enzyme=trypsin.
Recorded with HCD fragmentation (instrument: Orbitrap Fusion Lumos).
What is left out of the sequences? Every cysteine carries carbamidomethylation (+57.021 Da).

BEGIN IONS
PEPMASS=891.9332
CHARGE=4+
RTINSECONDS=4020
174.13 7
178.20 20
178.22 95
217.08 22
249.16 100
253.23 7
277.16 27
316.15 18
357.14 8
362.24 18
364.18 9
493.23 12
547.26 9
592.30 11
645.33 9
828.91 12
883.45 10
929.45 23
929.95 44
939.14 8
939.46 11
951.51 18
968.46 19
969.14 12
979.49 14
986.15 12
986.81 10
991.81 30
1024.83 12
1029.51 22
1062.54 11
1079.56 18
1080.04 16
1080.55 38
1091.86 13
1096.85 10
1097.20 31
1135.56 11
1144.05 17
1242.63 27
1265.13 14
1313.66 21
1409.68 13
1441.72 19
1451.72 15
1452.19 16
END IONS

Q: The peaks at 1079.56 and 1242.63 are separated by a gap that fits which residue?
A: Observed 163.07, residue mass 163.06, matched to tyrosine (Y).

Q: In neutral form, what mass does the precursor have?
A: Applying (m/z − 1.00728) × 4 yields 3563.704 Da.

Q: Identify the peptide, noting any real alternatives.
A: YLSEVASGDNK[GG]QTTVSNSQQAYQEAFEISKK
Est. probability: 0.99

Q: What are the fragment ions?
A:
* 362.24 = y3
* 951.51 = y8
* 1079.56 = y9
* 1242.63 = y10
* 1313.66 = y11
* 1441.72 = y12
* 828.91 = y14++
* 929.45 = y16++
* 1029.51 = y18++
* 1080.04 = y19++
* 1144.05 = y20++
* 1265.13 = y21++
* 939.14 = y24+++
* 1451.72 = y25++
* 991.81 = y26+++
* 1024.83 = y27+++
* 1096.85 = y29+++
* 277.16 = b2
* 364.18 = b3
* 493.23 = b4
* 592.30 = b5
* 1062.54 = y9-NH3
* 1135.56 = y20-NH3++
* 645.33 = b6-H2O
* 249.16 = a2
* 217.08 = internal SE
* 316.15 = internal SEV
* 929.95 = y16++ M+1
* 1080.55 = y19++ M+1

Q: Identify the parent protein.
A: 14-3-3 protein beta/alpha (YWHAB, P31946), residues 130 to 160.

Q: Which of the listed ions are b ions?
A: b2, b3, b4 and b5.

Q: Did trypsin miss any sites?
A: The peptide has 1, after K30.